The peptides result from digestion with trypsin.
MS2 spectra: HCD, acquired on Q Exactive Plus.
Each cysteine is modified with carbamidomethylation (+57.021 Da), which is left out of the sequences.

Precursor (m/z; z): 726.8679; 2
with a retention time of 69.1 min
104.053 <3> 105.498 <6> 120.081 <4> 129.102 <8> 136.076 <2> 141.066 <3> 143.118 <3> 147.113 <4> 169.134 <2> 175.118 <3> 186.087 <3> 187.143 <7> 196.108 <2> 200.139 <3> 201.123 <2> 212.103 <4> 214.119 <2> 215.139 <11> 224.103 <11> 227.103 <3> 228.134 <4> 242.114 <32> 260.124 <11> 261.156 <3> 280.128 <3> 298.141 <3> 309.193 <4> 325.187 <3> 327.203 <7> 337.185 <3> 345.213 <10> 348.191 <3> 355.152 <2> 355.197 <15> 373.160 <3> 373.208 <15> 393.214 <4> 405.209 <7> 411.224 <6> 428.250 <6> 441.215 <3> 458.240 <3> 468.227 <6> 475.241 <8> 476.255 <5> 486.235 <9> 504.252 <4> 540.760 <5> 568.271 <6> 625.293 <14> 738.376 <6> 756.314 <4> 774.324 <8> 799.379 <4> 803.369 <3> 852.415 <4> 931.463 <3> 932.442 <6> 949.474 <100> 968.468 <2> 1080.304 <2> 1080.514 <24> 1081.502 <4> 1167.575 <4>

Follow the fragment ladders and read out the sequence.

Neutral mass 1451.721 Da (precursor m/z 726.8679, 2+).

y ladder, read from the C-terminal end, beginning with water plus a proton (19.018):
y1 147.113: +128.095 = K
y2 261.156: +114.043 = N
y3 348.191: +87.035 = S
y4 405.209: +57.018 = G
y5 568.271: +163.062 = Y
y6 625.293: +57.022 = G
y7 738.376: +113.083 = L/I
y8 852.415: +114.039 = N
y9 949.474: +97.059 = P
y10 1080.514: +131.040 = M
Intact peptide (MH+) less the final y ion: 372.21 = a stretch that the mass alone does not identify

From a start of one proton (1.007), the b ions read from the N-terminal end:
b? 260.124: +259.117 = a gap (could be C(+57.02) + V, or K + M, or M + Q, in either order)
b? 373.208: +113.084 = L/I
b? 504.252: +131.044 = M

Together the steps give [gap 259.117]LMPNLGYGSNK, with each open stretch written as its mass. Read L as L or I.

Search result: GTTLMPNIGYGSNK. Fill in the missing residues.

259.117: GTT, 259.117 by calculation
Whole peptide: calculated 1451.708 Da, measured 1451.721.

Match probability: 90%
Peak assignments: 104.053: immonium M, 129.102: y1-H2O, 136.076: immonium Y, 141.066: b2-H2O, 147.113: y1, 187.143: internal TL-CO, 200.139: internal NI-CO, 212.103: internal PN, 215.139: internal TL, 228.134: internal NI, 242.114: b3-H2O, 260.124: b3, 261.156: y2, 325.187: internal PNI, 345.213: a4, 348.191: y3, 355.197: b4-H2O, 373.208: b4, 405.209: y4, 475.241: y9++, 476.255: a5, 486.235: b5-H2O, 504.252: b5, 540.760: y10++, 568.271: y5, 625.293: y6, 738.376: y7, 852.415: y8, 931.463: y9-H2O, 932.442: y9-NH3, 949.474: y9, 1080.514: y10